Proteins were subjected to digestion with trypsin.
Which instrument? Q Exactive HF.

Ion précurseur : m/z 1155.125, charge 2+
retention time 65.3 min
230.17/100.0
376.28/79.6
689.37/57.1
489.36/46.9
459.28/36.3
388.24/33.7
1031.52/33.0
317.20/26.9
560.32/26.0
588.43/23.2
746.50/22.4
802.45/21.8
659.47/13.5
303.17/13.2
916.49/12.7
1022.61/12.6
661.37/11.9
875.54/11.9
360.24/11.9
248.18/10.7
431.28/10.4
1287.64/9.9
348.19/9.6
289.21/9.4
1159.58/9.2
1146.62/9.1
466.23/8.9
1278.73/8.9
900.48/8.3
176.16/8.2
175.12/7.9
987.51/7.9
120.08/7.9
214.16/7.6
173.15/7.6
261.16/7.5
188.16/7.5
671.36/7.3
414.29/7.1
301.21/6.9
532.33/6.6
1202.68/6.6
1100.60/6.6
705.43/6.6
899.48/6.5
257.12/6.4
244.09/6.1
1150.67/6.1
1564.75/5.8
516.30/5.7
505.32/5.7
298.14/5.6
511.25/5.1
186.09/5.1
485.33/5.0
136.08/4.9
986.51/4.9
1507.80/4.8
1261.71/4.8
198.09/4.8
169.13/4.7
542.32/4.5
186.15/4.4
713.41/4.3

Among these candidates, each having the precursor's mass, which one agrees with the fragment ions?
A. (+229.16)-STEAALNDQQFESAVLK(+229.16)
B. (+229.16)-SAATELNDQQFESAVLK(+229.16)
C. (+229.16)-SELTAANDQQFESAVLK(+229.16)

It's B: (+229.16)-SAATELNDQQFESAVLK(+229.16).

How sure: very strong
Assignments:
m/z 376.28: y1
m/z 489.36: y2
m/z 588.43: y3
m/z 659.47: y4
m/z 746.50: y5
m/z 875.54: y6
m/z 1022.61: y7
m/z 1150.67: y8
m/z 1278.73: y9
m/z 1507.80: y11
m/z 317.20: b1
m/z 388.24: b2
m/z 459.28: b3
m/z 560.32: b4
m/z 689.37: b5
m/z 802.45: b6
m/z 916.49: b7
m/z 1031.52: b8
m/z 1159.58: b9
m/z 1287.64: b10
m/z 1261.71: y9-NH3
m/z 542.32: b4-H2O
m/z 671.36: b5-H2O
m/z 289.21: a1
m/z 360.24: a2
m/z 431.28: a3
m/z 532.33: a4
m/z 661.37: a5
m/z 1146.62: precursor-NH3++
m/z 244.09: int. DQ
m/z 257.12: int. QQ
m/z 120.08: imm F
m/z 230.17: whole tag